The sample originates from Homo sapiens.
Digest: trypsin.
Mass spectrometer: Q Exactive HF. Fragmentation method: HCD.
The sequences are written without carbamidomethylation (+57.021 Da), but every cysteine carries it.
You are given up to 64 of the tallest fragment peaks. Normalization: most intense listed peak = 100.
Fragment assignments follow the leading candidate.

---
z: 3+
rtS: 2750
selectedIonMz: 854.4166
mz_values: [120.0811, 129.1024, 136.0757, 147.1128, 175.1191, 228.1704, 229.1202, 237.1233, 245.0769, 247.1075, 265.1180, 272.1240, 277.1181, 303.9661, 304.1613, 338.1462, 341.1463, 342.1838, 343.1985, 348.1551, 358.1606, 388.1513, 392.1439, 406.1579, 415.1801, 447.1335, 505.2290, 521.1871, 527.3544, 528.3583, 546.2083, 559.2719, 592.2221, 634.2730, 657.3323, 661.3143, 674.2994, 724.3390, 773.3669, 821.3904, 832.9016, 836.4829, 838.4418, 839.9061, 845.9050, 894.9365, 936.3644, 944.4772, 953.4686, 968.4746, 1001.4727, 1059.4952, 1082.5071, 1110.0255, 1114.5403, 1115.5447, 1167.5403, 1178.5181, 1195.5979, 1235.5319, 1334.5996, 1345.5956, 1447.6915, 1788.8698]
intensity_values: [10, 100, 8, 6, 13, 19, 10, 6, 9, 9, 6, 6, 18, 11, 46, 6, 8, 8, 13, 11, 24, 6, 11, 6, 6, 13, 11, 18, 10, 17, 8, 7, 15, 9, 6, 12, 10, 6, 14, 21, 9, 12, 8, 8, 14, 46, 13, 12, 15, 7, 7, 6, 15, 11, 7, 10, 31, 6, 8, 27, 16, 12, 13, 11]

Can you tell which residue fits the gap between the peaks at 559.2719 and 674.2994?
The gap amounts to 115.0275; the matching residue is aspartate (D) at residue mass 115.0269.

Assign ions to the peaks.
175.12 → y1
304.16 → y2
661.31 → y5
936.36 → y7
1178.52 → y9
1235.53 → y10
1334.60 → y11
1447.69 → y12
724.34 → y12^2
1788.87 → y15
894.94 → y15^2
944.48 → y16^2
1059.50 → y18^2
1110.03 → y19^2
1167.54 → y20^2
821.39 → y21^3
228.17 → b2
343.20 → b3
559.27 → b5
674.30 → b6
773.37 → b7
1001.47 → b9
1114.54 → b10
342.18 → int. PMI
358.16 → int. DLE
447.13 → int. DTDD
1115.54 → b10 isotope

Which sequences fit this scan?
#1 VKDTDDVPMILVGNKCDLEDER (confident, 99%)